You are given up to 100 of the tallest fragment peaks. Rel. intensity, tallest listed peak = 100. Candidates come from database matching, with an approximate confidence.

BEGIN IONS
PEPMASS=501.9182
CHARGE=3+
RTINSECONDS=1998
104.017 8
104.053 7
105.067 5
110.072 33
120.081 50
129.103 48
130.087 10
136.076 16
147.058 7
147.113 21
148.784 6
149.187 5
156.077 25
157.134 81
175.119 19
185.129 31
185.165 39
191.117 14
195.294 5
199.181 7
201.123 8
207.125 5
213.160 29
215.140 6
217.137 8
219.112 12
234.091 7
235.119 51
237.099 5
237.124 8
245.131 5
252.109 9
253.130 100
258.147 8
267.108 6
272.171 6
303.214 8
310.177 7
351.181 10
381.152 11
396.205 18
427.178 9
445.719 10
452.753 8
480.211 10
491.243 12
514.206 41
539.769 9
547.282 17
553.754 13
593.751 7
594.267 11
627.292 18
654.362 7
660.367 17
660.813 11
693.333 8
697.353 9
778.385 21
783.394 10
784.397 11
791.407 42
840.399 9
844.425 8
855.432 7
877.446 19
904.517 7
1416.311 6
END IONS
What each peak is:
y1: 156.077
y2: 253.130
y3: 427.178
y4: 514.206
y5: 627.292
y7: 840.399
y9^2: 553.754
b2: 185.129
b7: 778.385
b8: 877.446
y2-H2O: 235.119
a2: 157.134
internal-VNH: 351.181
internal-NHE: 381.152
imm(H): 110.072
Likeliest peptide: ALVNHENVISC(+71.04)PH 0.99
Formula: C64H102N20O20S | Precursor error: +1.8 ppm | Matched intensity: 42% | Bond coverage: 9 of 12 | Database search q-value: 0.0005 | Organism: Bos taurus | Precursor neutral mass: 1502.733 Da | Residues the ladder does not order: A1-L2, V3-N4, H5-E6

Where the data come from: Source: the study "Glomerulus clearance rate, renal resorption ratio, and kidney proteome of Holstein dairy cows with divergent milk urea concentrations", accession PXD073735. Sample: Bos taurus. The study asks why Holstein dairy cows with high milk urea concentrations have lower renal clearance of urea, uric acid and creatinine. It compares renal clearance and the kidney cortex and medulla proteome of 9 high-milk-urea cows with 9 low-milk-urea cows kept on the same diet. Recorded for this sample: strain: German Holstein; material: kidney cortex and medulla; medium: total mixed ration, 15% crude protein. The protein sample was treated with trypsin for digestion. For these measurements the instrument was Q Exactive HF.